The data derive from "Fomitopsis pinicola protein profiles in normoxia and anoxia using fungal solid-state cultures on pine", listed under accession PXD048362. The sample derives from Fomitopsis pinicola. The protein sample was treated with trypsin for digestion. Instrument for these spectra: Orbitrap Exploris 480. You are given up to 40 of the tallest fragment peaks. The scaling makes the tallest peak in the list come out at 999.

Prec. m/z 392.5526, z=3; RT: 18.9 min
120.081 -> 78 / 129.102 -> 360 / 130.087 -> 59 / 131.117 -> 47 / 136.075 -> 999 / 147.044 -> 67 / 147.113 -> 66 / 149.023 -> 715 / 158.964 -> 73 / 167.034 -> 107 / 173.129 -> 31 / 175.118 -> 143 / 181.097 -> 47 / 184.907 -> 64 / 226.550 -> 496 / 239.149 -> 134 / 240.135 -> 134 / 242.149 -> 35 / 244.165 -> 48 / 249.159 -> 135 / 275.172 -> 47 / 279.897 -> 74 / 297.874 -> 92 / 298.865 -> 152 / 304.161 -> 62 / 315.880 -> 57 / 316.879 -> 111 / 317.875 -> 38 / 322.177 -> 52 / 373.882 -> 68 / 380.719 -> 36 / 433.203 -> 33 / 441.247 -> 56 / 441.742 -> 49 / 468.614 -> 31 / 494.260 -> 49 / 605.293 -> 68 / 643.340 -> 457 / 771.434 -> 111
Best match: YLQKPLEER (prob. 98%)
PTMs: none; Chemical formula: C53H86N14O16; Error: +1.1 ppm; Intensity explained: 38%; Backbone bonds with an ion: 5 of 8; Neutral mass: 1174.636 Da
Fragment annotation:
120.081 -> 78 ? / 129.102 -> 360 ? / 130.087 -> 59 ? / 131.117 -> 47 ? / 136.075 -> 999 Y immonium / 147.044 -> 67 ? / 147.113 -> 66 ? / 149.023 -> 715 ? / 158.964 -> 73 ? / 167.034 -> 107 ? / 173.129 -> 31 ? / 175.118 -> 143 y1 / 181.097 -> 47 ? / 184.907 -> 64 ? / 226.550 -> 496 ? / 239.149 -> 134 ? / 240.135 -> 134 ? / 242.149 -> 35 ? / 244.165 -> 48 ? / 249.159 -> 135 a2 / 275.172 -> 47 ? / 279.897 -> 74 ? / 297.874 -> 92 ? / 298.865 -> 152 ? / 304.161 -> 62 y2 / 315.880 -> 57 ? / 316.879 -> 111 ? / 317.875 -> 38 ? / 322.177 -> 52 y5++ / 373.882 -> 68 ? / 380.719 -> 36 ? / 433.203 -> 33 y3 / 441.247 -> 56 y7-H2O++ / 441.742 -> 49 y7-NH3++ / 468.614 -> 31 ? / 494.260 -> 49 ? / 605.293 -> 68 ? / 643.340 -> 457 y5 / 771.434 -> 111 y6